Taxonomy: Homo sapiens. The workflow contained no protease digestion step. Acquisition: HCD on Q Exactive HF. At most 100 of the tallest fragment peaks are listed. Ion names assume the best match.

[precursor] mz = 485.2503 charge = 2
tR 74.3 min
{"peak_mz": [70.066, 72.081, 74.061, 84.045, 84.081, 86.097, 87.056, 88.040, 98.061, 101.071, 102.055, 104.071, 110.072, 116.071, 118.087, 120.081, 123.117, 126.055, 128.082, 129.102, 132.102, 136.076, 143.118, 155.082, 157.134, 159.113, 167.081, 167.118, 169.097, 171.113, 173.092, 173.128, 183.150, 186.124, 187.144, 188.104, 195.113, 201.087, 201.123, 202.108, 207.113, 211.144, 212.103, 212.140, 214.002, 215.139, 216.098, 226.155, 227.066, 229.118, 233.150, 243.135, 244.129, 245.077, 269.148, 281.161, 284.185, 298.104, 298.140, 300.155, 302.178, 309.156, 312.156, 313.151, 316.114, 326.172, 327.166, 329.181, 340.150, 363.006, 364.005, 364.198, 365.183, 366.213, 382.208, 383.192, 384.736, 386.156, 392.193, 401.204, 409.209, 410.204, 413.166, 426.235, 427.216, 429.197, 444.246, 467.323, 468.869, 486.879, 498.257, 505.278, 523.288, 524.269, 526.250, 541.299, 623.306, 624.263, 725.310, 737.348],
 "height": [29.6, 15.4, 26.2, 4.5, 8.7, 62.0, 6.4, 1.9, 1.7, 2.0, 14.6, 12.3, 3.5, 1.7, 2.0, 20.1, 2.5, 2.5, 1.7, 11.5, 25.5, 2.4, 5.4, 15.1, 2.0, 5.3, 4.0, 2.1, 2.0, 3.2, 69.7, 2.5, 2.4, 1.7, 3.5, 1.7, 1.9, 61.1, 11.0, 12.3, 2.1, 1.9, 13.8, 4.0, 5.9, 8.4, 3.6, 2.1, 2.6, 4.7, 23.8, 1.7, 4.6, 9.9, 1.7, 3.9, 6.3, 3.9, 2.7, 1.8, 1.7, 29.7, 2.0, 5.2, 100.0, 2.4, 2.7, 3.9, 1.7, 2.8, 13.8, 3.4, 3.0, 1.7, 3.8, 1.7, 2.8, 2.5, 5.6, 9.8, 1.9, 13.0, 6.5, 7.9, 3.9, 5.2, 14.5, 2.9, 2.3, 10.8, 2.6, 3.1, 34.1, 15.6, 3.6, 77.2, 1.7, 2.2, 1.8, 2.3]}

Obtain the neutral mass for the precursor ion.
The calculation (m/z − 1.00728) × 2 returns 968.486 Da.

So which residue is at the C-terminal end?
Residue: leucine or isoleucine (L/I).

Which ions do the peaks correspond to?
{"70.07": "immonium P", "74.06": "immonium T", "84.05": "immonium E-H2O", "86.10": "immonium L/I", "87.06": "immonium N", "88.04": "immonium D", "102.06": "immonium E", "132.10": "y1", "167.12": "internal PP-CO", "173.09": "a2", "183.15": "internal LP-CO", "188.10": "internal NT-CO", "195.11": "internal PP", "201.09": "b2", "201.12": "internal DL-CO", "211.14": "internal LP", "212.10": "internal PN", "215.14": "y2-H2O", "216.10": "internal NT", "227.07": "internal ED-H2O", "229.12": "internal DL", "233.15": "y2", "245.08": "internal ED", "298.10": "b3-H2O", "309.16": "internal PPN", "313.15": "internal PNT", "316.11": "b3", "326.17": "internal DLP", "329.18": "y3-H2O", "401.20": "a4", "410.20": "internal PPNT", "426.24": "y4-H2O", "427.22": "y4-NH3", "429.20": "b4", "444.25": "y4", "498.26": "a5", "523.29": "y5-H2O", "524.27": "y5-NH3", "526.25": "b5", "541.30": "y5", "623.31": "b6", "737.35": "b7"}

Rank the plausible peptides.
AEDLPPNTL 99%

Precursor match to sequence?
The calculated m/z is 485.2480, so the error is +4.7 ppm.

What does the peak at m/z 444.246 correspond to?
You are looking at y4 at m/z 444.246, which corresponds to the last 4 residues (PNTL), charge 1+.